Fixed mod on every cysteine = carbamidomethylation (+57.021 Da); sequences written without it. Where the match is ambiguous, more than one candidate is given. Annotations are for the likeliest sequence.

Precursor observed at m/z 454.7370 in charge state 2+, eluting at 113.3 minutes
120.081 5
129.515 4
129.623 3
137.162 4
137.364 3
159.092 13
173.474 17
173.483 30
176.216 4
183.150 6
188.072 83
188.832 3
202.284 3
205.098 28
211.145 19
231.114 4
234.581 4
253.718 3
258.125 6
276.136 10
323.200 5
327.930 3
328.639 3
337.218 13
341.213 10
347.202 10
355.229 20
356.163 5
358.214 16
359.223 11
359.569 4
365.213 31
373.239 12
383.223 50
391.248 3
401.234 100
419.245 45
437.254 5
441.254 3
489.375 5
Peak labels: y1 at 205.098, b2 at 276.136, b2-H2O at 258.125, b3-NH3 at 356.163, immonium F at 120.081, immonium W at 159.092
Putative peptide: QFPLFAW (prob. 70%)
Precursor neutral mass: 907.459 Da

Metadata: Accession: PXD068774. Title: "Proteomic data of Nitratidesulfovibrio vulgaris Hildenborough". The analysed material came from Nitratidesulfovibrio vulgaris str. Hildenborough. Digestion: trypsin. Acquisition: HCD on Orbitrap Fusion.